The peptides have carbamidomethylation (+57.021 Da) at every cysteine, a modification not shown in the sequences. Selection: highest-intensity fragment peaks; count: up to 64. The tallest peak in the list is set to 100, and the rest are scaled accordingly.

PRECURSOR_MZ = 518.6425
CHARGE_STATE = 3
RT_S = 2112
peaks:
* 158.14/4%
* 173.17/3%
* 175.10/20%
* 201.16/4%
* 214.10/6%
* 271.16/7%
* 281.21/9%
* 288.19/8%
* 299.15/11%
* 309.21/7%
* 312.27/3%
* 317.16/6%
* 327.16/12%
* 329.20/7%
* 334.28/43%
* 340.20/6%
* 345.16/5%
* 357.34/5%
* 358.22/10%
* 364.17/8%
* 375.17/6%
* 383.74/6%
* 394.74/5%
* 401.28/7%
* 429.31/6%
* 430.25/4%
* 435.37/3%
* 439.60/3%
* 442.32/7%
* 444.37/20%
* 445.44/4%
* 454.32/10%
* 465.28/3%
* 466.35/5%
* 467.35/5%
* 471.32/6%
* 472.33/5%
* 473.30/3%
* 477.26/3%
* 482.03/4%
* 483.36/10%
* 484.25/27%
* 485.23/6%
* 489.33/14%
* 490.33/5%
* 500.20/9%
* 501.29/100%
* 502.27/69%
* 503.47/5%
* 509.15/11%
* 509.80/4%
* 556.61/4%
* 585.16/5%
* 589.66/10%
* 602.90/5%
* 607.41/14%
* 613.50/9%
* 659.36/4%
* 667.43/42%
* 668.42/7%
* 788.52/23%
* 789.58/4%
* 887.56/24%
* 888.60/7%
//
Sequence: RYLLLEVPQLPGR
How sure: 95%
Modified residues: none; Chemical formula: C72H120N20O18; Explained intensity: 32%; Cleavages seen: 6 of 12; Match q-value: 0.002; Neutral mass: 1552.906 Da; Residues the ladder does not order: R1-L5, P8-Q9, P11-G12
Peak assignments:
- 158.14: y1-NH3
- 175.10: y1
- 329.20: y3
- 334.28: y6^2+
- 383.74: y7^2+
- 394.74: b6^2+
- 442.32: y4
- 444.37: b7^2+
- 613.50: b10^2+
- 659.36: b5
- 667.43: y6
- 668.42: y6 13C
- 788.52: b6
- 789.58: b6 13C
- 887.56: b7
- 888.60: b7 13C

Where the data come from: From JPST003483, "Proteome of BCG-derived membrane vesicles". Taxonomy: Mycobacterium tuberculosis variant bovis BCG. The proteomes of membrane vesicles (extracellular vesicles) from Mycobacterium bovis BCG were compared between two culture conditions: static culture in Sauton's medium, used for vaccine production, and planktonic culture in Mueller-Hinton II broth. Two samples came from each condition. The sample: strain: BCG; material: membrane vesicles; extract: SDS-PAGE in-gel tryptic digest. Proteins were cut into peptides with trypsin. The peptides were measured on LTQ Orbitrap Velos Pro. Fragment m/z values are accurate only to about 0.5.